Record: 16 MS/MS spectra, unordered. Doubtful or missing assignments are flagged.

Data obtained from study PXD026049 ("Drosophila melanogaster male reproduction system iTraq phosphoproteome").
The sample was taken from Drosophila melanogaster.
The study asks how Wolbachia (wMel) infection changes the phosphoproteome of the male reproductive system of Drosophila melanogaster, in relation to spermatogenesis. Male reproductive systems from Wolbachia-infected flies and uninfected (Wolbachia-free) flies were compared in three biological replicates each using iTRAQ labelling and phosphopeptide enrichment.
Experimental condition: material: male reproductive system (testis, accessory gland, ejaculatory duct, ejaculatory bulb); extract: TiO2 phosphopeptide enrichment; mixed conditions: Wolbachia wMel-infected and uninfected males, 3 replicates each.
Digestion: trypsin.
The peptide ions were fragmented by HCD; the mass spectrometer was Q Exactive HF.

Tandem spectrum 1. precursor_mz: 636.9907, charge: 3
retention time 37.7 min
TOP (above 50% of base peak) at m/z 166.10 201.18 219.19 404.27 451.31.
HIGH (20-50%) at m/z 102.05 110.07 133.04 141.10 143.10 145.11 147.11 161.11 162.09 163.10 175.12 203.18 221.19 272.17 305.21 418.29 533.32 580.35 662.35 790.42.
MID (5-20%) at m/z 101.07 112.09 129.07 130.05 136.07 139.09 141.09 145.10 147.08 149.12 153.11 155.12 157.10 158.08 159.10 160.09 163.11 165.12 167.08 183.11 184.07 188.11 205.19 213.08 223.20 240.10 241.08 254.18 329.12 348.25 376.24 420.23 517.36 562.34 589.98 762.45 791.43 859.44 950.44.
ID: [iTRAQ8plex]-VEEQC[Carbamidomethyl]VS[Phospho]LEK[iTRAQ8plex]
Conf.: 99%
Other possibilities: none close
Modified residues: an iTRAQ 8-plex tag on the N-terminus, carbamidomethylation on C5, phosphorylation on S7 and an iTRAQ 8-plex tag on K10; Monoisotopic mass: 1907.9525 Da; Share of listed intensity explained: 31%; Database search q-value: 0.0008; Measured neutral mass: 1907.950 Da
Annotation: 101.07 = immonium Q | 102.05 = immonium E | 133.04 = immonium C(cam) | 305.21 = intact tag | 404.27 = b1 | 451.31 = y1 | 533.32 = b2 | 562.34 = y2-H2O | 580.35 = y2 | 662.35 = b3 | 762.45 = y4-H3PO4 | 790.42 = b4 | 950.44 = b5

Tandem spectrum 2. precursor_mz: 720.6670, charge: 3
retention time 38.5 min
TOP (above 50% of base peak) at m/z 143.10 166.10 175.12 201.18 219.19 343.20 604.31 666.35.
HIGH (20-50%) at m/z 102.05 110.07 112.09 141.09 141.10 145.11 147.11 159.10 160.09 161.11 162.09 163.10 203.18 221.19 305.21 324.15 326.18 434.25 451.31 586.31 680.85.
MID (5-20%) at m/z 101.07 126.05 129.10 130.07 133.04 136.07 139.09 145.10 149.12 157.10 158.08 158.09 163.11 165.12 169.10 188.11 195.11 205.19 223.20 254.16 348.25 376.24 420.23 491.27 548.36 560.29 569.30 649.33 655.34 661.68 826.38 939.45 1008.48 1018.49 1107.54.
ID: [iTRAQ8plex]-ETS[Phospho]PRVS[Phospho]LC[Carbamidomethyl]PPEPAR
Conf.: 95%
Other possibilities: [iTRAQ8plex]-ET[Phospho]SPRVS[Phospho]LC[Carbamidomethyl]PPEPAR (5%)
Modified residues: an iTRAQ 8-plex tag on the N-terminus, phosphorylation on S3, phosphorylation on S7 and carbamidomethylation on C9; Monoisotopic mass: 2158.9790 Da; Share of listed intensity explained: 36%; Measured neutral mass: 2158.979 Da
Annotation, taking the likeliest candidate: 102.05 = immonium E | 112.09 = immonium R-NH3 | 133.04 = immonium C(cam) | 158.09 = y1-NH3 | 175.12 = y1 | 305.21 = intact tag | 324.15 = int. PPE | 326.18 = y3-NH3 | 343.20 = y3 | 434.25 = b1 | 569.30 = y5 | 604.31 = b3-H3PO4 | 649.33 = y6-NH3 | 666.35 = y6 | 680.85 = y12-H3PO4++ | 826.38 = y7 | 939.45 = y8 | 1008.48 = y9-H3PO4 | 1107.54 = y10-H3PO4

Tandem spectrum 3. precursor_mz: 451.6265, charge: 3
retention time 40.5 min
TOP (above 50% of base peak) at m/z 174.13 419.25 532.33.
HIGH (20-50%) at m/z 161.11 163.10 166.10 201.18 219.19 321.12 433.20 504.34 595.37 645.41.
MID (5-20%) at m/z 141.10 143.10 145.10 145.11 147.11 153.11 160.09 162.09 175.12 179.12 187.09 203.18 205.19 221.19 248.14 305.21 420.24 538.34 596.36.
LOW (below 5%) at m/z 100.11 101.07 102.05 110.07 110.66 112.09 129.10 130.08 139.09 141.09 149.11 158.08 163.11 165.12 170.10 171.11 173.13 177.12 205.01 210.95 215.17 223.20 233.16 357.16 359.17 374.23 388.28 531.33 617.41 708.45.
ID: [iTRAQ8plex]-NLLIGSK[iTRAQ8plex]
Conf.: 95%
Other possibilities: none close
Modified residues: an iTRAQ 8-plex tag on the N-terminus and an iTRAQ 8-plex tag on K7; Monoisotopic mass: 1351.8649 Da; Share of listed intensity explained: 27%; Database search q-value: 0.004; Measured neutral mass: 1351.858 Da
Annotation: 419.25 = b1 | 504.34 = a2 | 532.33 = b2 | 538.34 = y2 | 595.37 = y3 | 617.41 = a3 | 645.41 = b3 | 708.45 = y4

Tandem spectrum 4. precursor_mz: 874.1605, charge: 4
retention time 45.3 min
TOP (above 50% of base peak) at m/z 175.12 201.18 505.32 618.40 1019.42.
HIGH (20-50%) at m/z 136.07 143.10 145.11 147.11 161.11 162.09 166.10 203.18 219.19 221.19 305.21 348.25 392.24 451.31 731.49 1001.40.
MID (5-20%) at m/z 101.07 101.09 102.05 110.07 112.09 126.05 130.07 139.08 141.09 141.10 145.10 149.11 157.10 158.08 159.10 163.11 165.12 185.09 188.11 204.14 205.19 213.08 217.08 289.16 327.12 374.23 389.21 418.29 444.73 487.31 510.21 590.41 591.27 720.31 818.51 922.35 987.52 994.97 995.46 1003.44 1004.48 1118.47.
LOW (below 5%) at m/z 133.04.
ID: [iTRAQ8plex]-SILISS[Phospho]EDGSDPDNEK[iTRAQ8plex]VPSDESDVDR
Conf.: 55%
Other possibilities: [iTRAQ8plex]-SILIS[Phospho]SEDGSDPDNEK[iTRAQ8plex]VPSDESDVDR (20%); [iTRAQ8plex]-SILISSEDGS[Phospho]DPDNEK[iTRAQ8plex]VPSDESDVDR (15%)
Measured neutral mass: 3492.613 Da
Annotation, taking the likeliest candidate: 102.05 = immonium E | 112.09 = immonium R-NH3 | 175.12 = y1 | 305.21 = intact tag | 327.12 = int. PDN | 389.21 = y3 | 392.24 = b1 | 487.31 = b2-H2O | 505.32 = b2 | 510.21 = y9++ | 590.41 = a3 | 591.27 = y5 | 618.40 = b3 | 720.31 = y6 | 731.49 = b4 | 818.51 = b5 | 922.35 = y8 | 994.97 = y15-NH3++ | 1001.40 = y9-H2O | 1019.42 = y9 | 1118.47 = y10

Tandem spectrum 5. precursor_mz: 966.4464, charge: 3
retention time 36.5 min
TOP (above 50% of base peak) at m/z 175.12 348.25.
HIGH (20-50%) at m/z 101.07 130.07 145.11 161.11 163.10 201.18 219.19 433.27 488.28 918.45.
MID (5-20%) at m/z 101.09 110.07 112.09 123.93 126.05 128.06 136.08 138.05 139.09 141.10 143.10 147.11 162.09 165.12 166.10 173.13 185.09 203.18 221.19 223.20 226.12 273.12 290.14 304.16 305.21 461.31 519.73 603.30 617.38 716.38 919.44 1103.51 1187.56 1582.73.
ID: [iTRAQ8plex]-RSSNAS[Phospho]SIQSGSTM[Oxidation]NASDLDVVDR
Conf.: 30%
Other possibilities: [iTRAQ8plex]-RSS[Phospho]NASSIQSGSTM[Oxidation]NASDLDVVDR (15%); [iTRAQ8plex]-RSSNASS[Phospho]IQSGSTM[Oxidation]NASDLDVVDR (15%); [iTRAQ8plex]-RS[Phospho]SNASSIQSGSTM[Oxidation]NASDLDVVDR (15%)
Measured neutral mass: 2896.317 Da
Annotation, taking the likeliest candidate: 101.07 = immonium Q | 112.09 = immonium R-NH3 | 175.12 = y1 | 273.12 = y2-NH3 | 290.14 = y2 | 461.31 = b1 | 488.28 = y4 | 603.30 = y5 | 617.38 = b3-H2O | 716.38 = y6 | 918.45 = y8 | 1103.51 = y10 | 1187.56 = b8

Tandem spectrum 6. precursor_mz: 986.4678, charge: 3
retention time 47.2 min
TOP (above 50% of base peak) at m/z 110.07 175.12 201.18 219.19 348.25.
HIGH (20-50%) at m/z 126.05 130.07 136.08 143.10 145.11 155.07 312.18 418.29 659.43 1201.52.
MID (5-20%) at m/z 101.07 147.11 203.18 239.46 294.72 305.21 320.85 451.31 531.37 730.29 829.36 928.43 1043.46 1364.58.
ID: [iTRAQ8plex]-ILQHNQS[Phospho]TSSLYGTDVVC[Carbamidomethyl]EEHR
Conf.: 25%
Other possibilities: [iTRAQ8plex]-ILQHNQSTS[Phospho]SLYGTDVVC[Carbamidomethyl]EEHR (25%); [iTRAQ8plex]-ILQHNQSTSS[Phospho]LYGTDVVC[Carbamidomethyl]EEHR (20%); [iTRAQ8plex]-ILQHNQST[Phospho]SSLYGTDVVC[Carbamidomethyl]EEHR (15%)
Measured neutral mass: 2956.382 Da
Annotation, taking the likeliest candidate: 101.07 = immonium Q | 110.07 = immonium H | 136.08 = immonium Y | 175.12 = y1 | 305.21 = intact tag | 312.18 = y2 | 418.29 = b1 | 531.37 = b2 | 659.43 = b3 | 730.29 = y5 | 829.36 = y6 | 928.43 = y7 | 1043.46 = y8 | 1201.52 = y10 | 1364.58 = y11

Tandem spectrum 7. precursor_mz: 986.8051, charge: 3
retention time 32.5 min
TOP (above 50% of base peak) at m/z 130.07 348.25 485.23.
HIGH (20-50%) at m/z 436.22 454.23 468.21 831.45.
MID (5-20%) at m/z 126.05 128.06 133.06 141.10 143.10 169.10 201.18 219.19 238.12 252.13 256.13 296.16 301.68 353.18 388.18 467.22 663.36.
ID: [iTRAQ8plex]-SSPSPAPAS[Phospho]PTTAAPPTSAPASSAPPGTN
Conf.: 35%
Other possibilities: [iTRAQ8plex]-SSPSPAPASPTTAAPPTS[Phospho]APASSAPPGTN (5%); [iTRAQ8plex]-SSPSPAPASPTTAAPPTSAPAS[Phospho]SAPPGTN (5%)
Measured neutral mass: 2957.393 Da
Annotation, taking the likeliest candidate: 133.06 = y1 | 141.10 = int. PA-CO | 169.10 = int. PA | 238.12 = int. SPA-H2O | 252.13 = int. PPG | 256.13 = int. SPA | 296.16 = int. PPT | 353.18 = int. PSPA | 388.18 = y4 | 454.23 = int. PPTSA | 467.22 = y5-H2O | 468.21 = y5-NH3 | 485.23 = y5 | 663.36 = b4 | 831.45 = b6

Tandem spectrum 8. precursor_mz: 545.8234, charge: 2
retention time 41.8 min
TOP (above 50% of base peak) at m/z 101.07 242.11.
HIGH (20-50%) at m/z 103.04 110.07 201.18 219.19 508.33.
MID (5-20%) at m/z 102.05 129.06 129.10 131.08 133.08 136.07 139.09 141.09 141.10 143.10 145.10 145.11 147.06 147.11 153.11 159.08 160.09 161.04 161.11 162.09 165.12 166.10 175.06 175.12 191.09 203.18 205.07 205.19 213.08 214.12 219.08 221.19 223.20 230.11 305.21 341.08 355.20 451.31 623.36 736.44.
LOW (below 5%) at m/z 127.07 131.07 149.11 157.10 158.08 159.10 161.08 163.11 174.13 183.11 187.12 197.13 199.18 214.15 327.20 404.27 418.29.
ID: [Acetyl]-AQIIDGK[iTRAQ8plex]
Conf.: 99%
Other possibilities: none close
Modified residues: acetylation on the N-terminus and an iTRAQ 8-plex tag on K7; Monoisotopic mass: 1089.6337 Da; Share of listed intensity explained: 36%; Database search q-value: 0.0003; Measured neutral mass: 1089.632 Da
Annotation: 101.07 = immonium Q | 214.12 = a2 | 242.11 = b2 | 305.21 = intact tag | 327.20 = a3 | 355.20 = b3 | 451.31 = y1 | 508.33 = y2 | 623.36 = y3 | 736.44 = y4

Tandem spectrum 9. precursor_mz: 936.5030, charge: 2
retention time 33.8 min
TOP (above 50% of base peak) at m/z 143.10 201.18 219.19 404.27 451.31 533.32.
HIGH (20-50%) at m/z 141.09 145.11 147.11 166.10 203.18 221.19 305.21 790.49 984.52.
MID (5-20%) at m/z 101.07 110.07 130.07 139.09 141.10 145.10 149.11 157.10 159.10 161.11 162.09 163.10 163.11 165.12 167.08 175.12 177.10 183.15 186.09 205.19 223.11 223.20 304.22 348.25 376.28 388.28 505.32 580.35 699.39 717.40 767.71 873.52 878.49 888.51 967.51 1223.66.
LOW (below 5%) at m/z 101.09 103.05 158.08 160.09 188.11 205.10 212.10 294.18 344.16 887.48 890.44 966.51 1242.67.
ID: [iTRAQ8plex]-VEPSPST[Phospho]PLEK[iTRAQ8plex]
Conf.: 90%
Other possibilities: [iTRAQ8plex]-VEPSPS[Phospho]TPLEK[iTRAQ8plex] (5%)
Modified residues: an iTRAQ 8-plex tag on the N-terminus, phosphorylation on T7 and an iTRAQ 8-plex tag on K11; Monoisotopic mass: 1870.9903 Da; Share of listed intensity explained: 33%; Measured neutral mass: 1870.991 Da
Annotation, taking the likeliest candidate: 305.21 = intact tag | 376.28 = a1 | 404.27 = b1 | 451.31 = y1 | 505.32 = a2 | 533.32 = b2 | 580.35 = y2 | 699.39 = b4-H2O | 717.40 = b4 | 790.49 = y4 | 873.52 = y5-H3PO4 | 984.52 = b7-H3PO4

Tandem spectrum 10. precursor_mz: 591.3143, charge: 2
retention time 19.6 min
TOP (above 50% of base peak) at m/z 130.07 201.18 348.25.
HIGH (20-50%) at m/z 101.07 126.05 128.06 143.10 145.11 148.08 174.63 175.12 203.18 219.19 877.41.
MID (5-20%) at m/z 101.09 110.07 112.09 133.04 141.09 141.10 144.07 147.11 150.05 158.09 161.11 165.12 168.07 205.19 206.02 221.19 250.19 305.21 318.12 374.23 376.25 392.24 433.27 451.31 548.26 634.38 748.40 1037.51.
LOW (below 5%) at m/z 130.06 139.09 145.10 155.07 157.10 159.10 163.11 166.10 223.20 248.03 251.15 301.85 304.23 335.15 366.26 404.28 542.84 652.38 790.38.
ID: [iTRAQ8plex]-SLENVC[Carbamidomethyl]R
Conf.: 90%
Other possibilities: none close
Modified residues: an iTRAQ 8-plex tag on the N-terminus and carbamidomethylation on C6; Monoisotopic mass: 1180.6177 Da; Share of listed intensity explained: 14%; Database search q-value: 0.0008; Measured neutral mass: 1180.614 Da
Annotation: 112.09 = immonium R-NH3 | 133.04 = immonium C(cam) | 158.09 = y1-NH3 | 175.12 = y1 | 318.12 = y2-NH3 | 335.15 = y2 | 392.24 = b1 | 548.26 = y4 | 634.38 = b3 | 748.40 = b4 | 790.38 = y6

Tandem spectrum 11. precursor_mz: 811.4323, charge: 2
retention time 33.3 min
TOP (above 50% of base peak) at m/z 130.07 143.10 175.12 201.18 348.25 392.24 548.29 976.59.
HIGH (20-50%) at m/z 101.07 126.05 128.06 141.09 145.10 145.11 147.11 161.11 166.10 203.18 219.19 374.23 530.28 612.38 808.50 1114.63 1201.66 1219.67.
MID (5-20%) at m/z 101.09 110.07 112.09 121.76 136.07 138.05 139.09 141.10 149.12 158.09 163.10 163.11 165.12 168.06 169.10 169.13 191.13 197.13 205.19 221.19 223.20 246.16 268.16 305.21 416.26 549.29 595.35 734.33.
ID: [iTRAQ8plex]-SSS[Phospho]PAPVPVAVAR
Conf.: 90%
Other possibilities: [iTRAQ8plex]-SS[Phospho]SPAPVPVAVAR (5%)
Modified residues: an iTRAQ 8-plex tag on the N-terminus and phosphorylation on S3; Monoisotopic mass: 1620.8543 Da; Share of listed intensity explained: 28%; Measured neutral mass: 1620.850 Da
Annotation, taking the likeliest candidate: 112.09 = immonium R-NH3 | 158.09 = y1-NH3 | 175.12 = y1 | 246.16 = y2 | 268.16 = int. APV | 392.24 = b1 | 416.26 = y4 | 548.29 = b3-H3PO4 | 595.35 = y6-NH3 | 612.38 = y6 | 808.50 = y8 | 976.59 = y10

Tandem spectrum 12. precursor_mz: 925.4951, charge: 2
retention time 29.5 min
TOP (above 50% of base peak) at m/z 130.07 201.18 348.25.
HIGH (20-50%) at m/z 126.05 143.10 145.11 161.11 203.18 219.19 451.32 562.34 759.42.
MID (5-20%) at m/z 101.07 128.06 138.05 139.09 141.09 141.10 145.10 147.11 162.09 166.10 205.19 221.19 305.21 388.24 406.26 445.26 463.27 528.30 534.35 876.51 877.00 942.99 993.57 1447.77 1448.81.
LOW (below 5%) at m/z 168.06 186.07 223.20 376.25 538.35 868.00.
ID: [iTRAQ8plex]-TGVGAS[Phospho]PTGSLSK[iTRAQ8plex]
Conf.: 99%
Other possibilities: none close
Modified residues: an iTRAQ 8-plex tag on the N-terminus, phosphorylation on S6 and an iTRAQ 8-plex tag on K13; Monoisotopic mass: 1848.9808 Da; Share of listed intensity explained: 19%; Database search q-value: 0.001; Measured neutral mass: 1848.976 Da
Annotation: 305.21 = intact tag | 406.26 = b1 | 445.26 = b2-H2O | 451.32 = y1 | 463.27 = b2 | 534.35 = a3 | 538.35 = y2 | 562.34 = b3 | 759.42 = b6-H3PO4 | 876.51 = precursor-H3PO4++ | 993.57 = y7

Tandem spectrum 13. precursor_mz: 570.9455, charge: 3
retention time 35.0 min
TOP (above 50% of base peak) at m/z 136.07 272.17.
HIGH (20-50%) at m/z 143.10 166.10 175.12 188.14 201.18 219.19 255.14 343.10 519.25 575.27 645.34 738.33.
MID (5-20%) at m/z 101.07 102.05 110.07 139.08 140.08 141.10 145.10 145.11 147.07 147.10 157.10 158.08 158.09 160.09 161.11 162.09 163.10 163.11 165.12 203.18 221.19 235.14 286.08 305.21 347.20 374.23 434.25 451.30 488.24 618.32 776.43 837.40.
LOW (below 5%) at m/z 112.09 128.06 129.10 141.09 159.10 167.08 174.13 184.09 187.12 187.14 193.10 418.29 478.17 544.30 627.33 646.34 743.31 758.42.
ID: [iTRAQ8plex]-S[Phospho]STTLVYSSEPR
Conf.: 50%
Other possibilities: [iTRAQ8plex]-SS[Phospho]TTLVYSSEPR (20%); [iTRAQ8plex]-SST[Phospho]TLVYSSEPR (15%); [iTRAQ8plex]-SSTT[Phospho]LVYSSEPR (10%)
Measured neutral mass: 1709.815 Da
Annotation, taking the likeliest candidate: 102.05 = immonium E | 112.09 = immonium R-NH3 | 136.07 = immonium Y | 158.09 = y1-NH3 | 175.12 = y1 | 255.14 = y2-NH3 | 272.17 = y2 | 488.24 = y4 | 575.27 = y5 | 738.33 = y6 | 776.43 = b5-H3PO4 | 837.40 = y7

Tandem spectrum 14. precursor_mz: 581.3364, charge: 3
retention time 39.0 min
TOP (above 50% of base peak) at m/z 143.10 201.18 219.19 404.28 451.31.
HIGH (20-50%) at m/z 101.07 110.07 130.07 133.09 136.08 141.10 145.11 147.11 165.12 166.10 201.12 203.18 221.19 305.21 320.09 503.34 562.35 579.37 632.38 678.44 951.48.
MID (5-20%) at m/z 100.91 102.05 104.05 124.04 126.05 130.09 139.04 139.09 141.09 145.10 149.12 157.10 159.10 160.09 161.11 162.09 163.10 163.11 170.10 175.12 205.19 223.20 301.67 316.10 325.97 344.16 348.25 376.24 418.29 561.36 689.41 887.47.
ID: [iTRAQ8plex]-VVEGM[Oxidation]DIVQK[iTRAQ8plex]
Conf.: 99%
Other possibilities: none close
Modified residues: an iTRAQ 8-plex tag on the N-terminus, oxidation on M5 and an iTRAQ 8-plex tag on K10; Monoisotopic mass: 1740.9905 Da; Share of listed intensity explained: 34%; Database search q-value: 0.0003; Measured neutral mass: 1740.987 Da
Annotation: 101.07 = immonium Q | 102.05 = immonium E | 104.05 = immonium M | 305.21 = intact tag | 320.09 = int. GM[Oxidation]D | 404.28 = b1 | 451.31 = y1 | 503.34 = b2 | 561.36 = y2-H2O | 562.35 = y2-NH3 | 579.37 = y2 | 632.38 = b3 | 678.44 = y3 | 689.41 = b4 | 887.47 = b6-CH4SO | 951.48 = b6

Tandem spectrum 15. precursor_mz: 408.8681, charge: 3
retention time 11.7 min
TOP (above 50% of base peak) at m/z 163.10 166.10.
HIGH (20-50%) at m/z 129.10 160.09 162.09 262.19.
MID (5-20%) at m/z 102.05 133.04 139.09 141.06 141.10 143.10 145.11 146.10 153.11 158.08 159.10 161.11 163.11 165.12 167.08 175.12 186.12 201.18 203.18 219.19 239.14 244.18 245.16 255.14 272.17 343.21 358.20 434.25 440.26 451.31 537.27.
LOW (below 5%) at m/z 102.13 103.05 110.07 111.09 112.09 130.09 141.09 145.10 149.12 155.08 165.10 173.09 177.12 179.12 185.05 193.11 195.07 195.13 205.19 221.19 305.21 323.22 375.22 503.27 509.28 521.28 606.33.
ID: [iTRAQ8plex]-ESPS[Phospho]PAPR
Conf.: 55%
Other possibilities: [iTRAQ8plex]-ES[Phospho]PSPAPR (35%)
Measured neutral mass: 1223.582 Da
Annotation, taking the likeliest candidate: 102.05 = immonium E | 112.09 = immonium R-NH3 | 175.12 = y1 | 255.14 = y2-NH3 | 272.17 = y2 | 305.21 = intact tag | 343.21 = y3 | 434.25 = b1 | 440.26 = y4 | 503.27 = b2-H2O | 509.28 = y5-H3PO4 | 521.28 = b2 | 606.33 = y6-H3PO4

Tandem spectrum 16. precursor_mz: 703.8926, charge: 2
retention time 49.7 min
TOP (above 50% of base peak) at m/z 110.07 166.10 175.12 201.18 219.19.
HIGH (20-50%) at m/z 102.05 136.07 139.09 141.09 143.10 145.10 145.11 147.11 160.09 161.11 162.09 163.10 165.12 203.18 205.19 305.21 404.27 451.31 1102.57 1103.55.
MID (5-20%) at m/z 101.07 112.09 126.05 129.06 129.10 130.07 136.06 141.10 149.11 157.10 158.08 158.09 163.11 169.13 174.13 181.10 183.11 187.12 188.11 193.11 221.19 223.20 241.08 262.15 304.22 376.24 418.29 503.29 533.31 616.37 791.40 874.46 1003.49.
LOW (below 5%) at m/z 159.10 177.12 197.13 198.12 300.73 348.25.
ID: [iTRAQ8plex]-VEEEINTLR
Conf.: 90%
Other possibilities: none close
Modified residues: an iTRAQ 8-plex tag on the N-terminus; Monoisotopic mass: 1405.7720 Da; Share of listed intensity explained: 16%; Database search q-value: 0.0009; Measured neutral mass: 1405.771 Da
Annotation: 102.05 = immonium E | 112.09 = immonium R-NH3 | 158.09 = y1-NH3 | 175.12 = y1 | 305.21 = intact tag | 404.27 = b1 | 503.29 = y4 | 533.31 = b2 | 616.37 = y5 | 791.40 = b4 | 874.46 = y7 | 1003.49 = y8